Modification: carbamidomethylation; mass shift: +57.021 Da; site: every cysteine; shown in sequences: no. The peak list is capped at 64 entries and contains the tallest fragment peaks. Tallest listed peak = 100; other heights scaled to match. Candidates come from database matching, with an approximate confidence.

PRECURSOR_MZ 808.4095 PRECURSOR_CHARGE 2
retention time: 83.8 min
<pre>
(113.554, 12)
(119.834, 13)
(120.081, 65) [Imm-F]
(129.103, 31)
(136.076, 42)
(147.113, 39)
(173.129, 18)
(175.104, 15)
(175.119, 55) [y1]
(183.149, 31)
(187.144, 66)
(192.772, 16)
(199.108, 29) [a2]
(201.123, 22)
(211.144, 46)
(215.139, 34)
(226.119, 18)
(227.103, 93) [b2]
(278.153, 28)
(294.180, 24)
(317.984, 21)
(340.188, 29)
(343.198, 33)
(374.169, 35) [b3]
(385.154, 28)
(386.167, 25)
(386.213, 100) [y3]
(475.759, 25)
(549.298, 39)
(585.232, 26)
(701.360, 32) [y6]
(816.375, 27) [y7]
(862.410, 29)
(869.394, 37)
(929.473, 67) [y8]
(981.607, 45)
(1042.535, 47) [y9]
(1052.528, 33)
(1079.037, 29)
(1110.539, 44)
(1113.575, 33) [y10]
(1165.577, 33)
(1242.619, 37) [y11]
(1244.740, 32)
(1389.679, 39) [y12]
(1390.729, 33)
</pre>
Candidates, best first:
#1 PEFEAILDTVDPNR (99%)
PTMs: none
Molecular formula: C71H110N18O25
Calculated monoisotopic mass: 1614.7890 Da
Precursor mass error: +9.6 ppm
Cleavages seen: 9 of 13
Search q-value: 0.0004
Protein: Spectrin alpha chain, non-erythrocytic 1 (Sptan1, P16546)
Protein positions: 2369-2382
Species: Mus musculus
Peptide ends: one end was not made by the enzyme
Residues the ladder does not order: P1-E2, T9-D11, P12-N13

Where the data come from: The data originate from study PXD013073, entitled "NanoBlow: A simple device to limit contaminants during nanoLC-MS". The sample was prepared from Mus musculus. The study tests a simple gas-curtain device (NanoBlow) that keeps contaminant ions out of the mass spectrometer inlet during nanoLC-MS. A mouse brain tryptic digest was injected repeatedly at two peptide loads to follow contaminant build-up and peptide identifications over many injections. Experimental condition: material: brain tryptic digest; dose: 100 ng peptide injected. Peptides were generated by digestion with trypsin. These are HCD spectra acquired on Q Exactive.